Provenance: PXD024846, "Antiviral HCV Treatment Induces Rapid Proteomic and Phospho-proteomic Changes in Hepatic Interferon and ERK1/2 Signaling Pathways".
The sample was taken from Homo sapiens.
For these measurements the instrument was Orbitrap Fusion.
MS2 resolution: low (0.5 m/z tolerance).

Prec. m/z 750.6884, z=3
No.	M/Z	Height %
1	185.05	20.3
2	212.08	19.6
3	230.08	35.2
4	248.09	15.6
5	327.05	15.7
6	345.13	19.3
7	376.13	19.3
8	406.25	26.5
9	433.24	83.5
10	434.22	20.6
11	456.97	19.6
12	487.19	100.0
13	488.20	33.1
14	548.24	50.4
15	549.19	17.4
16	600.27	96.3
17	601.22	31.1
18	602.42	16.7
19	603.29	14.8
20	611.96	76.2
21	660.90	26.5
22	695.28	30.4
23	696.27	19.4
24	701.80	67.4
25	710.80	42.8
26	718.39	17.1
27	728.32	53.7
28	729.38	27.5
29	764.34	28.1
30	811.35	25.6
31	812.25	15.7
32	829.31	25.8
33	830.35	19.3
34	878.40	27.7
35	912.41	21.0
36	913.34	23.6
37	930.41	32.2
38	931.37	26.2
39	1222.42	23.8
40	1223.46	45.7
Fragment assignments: y1+ (376.13), y2+ (433.24), y3+ (548.24), y4+ (695.28), y8+ (1223.46), y9++ (660.90), b1+ (345.13), b3+ (487.19), b4+ (600.27), b5+ (728.32), b6+ (829.31), b7+ (930.41), y5-H3PO4+ (764.34), y6-H3PO4+ (878.40), y9-H3PO4+ (1222.42), b6-H2O+ (811.35), b7-H2O+ (912.41), b7-NH3+ (913.34), y8++ or y9-H3PO4++ (611.96), p-H3PO4+++ (718.39), y2+ isotope (434.22), b3+ isotope (488.20), y3+ isotope (549.19), b4+ isotope (601.22), b6-H2O+ isotope (812.25)
Ranking:
#1 [TMT6plex]-DAAIQTTPSC[Carbamidomethyl]NS[Phospho]FDGK[TMT6plex] [favoured]
#2 [TMT6plex]-DAAIQTTPS[Phospho]C[Carbamidomethyl]NSFDGK[TMT6plex] [outside chance]
Protein: Cordon-bleu protein-like 1 (COBLL1, Q53SF7)
Organism: Homo sapiens
Measured neutral mass: 2249.043 Da